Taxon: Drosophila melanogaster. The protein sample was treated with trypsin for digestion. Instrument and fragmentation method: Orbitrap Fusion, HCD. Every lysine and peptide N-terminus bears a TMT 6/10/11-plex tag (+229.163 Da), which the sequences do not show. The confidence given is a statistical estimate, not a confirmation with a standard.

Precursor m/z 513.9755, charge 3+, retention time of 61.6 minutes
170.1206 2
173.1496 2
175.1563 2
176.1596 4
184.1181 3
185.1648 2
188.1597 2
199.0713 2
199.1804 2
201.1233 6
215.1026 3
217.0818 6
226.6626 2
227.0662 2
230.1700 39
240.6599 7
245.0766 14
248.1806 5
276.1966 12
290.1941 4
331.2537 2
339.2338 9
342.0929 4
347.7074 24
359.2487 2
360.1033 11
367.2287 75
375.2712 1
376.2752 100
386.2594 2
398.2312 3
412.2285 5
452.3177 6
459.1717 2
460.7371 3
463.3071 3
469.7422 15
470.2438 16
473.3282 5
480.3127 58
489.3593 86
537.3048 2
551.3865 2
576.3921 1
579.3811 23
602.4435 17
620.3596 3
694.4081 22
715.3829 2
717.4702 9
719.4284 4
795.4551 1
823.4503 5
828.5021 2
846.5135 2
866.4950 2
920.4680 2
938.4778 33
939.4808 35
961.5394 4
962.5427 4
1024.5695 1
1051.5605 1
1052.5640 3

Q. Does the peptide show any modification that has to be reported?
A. No.

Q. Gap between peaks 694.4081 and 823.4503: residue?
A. Peak-to-peak difference 129.0422; matches glutamate (E), residue mass 129.0426.

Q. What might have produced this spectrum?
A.
1) HLVDEDLLK [0.99]

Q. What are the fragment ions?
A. 376.2752 [y1 +K] | 489.3593 [y2 +L] | 602.4435 [y3 +L] | 717.4702 [y4 +D] | 846.5135 [y5 +E] | 961.5394 [y6 +D] | 367.2287 [b1 +H] | 184.1181 [b1++] | 480.3127 [b2 +L] | 240.6599 [b2++] | 579.3811 [b3 +V] | 290.1941 [b3++] | 694.4081 [b4 +D] | 347.7074 [b4++] | 823.4503 [b5 +E] | 412.2285 [b5++] | 938.4778 [b6 +D] | 469.7422 [b6++] | 1051.5605 [b7 +L] | 359.2487 [y1-NH3] | 828.5021 [y5-H2O] | 920.4680 [b6-H2O] | 460.7371 [b6-H2O++] | 339.2338 [a1] | 452.3177 [a2] | 551.3865 [a3] | 795.4551 [a5] | 215.1026 [VD internal] | 217.0818 [DE-CO internal] | 227.0662 [DE-H2O internal] | 245.0766 [DE internal] | 342.0929 [DED-H2O internal] | 360.1033 [DED internal] | 459.1717 [VDED internal] | 230.1700 [intact tag] | 470.2438 [b6++ 13C] | 939.4808 [b6 13C] | 962.5427 [y6 13C]

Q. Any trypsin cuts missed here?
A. No site was missed.